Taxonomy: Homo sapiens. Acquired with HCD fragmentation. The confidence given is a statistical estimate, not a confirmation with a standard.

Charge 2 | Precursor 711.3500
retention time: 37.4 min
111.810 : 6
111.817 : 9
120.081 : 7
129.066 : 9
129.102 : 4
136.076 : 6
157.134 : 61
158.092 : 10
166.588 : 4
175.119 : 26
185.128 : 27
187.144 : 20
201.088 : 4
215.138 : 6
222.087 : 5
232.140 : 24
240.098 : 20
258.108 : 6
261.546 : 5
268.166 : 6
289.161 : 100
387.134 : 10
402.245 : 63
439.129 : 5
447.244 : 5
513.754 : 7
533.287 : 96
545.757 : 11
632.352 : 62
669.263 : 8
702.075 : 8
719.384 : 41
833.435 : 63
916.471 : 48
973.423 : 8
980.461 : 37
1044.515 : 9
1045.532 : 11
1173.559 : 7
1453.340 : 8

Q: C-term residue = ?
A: Arginine [R].

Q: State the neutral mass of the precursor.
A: With 1.00728 as the proton mass, (m/z − 1.00728) × 2 = 1420.685 Da.

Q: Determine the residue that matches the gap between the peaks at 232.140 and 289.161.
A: Here the gap is 57.021, a match for glycine (G) with its residue mass of 57.021.

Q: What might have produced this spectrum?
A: ALEQM[+15.9949]NSVMLGGR
Match probability: 0.99

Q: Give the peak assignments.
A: 157.134: a2; 158.092: y1-NH3; 175.119: y1; 185.128: b2; 232.140: y2; 240.098: int EQ-H2O; 258.108: int EQ; 289.161: y3; 402.245: y4; 533.287: y5; 545.757: y10-H2O^2; 632.352: y6; 719.384: y7; 833.435: y8; 916.471: y9-CH4SO; 980.461: y9; 1173.559: y11-CH4SO

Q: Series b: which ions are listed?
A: b2.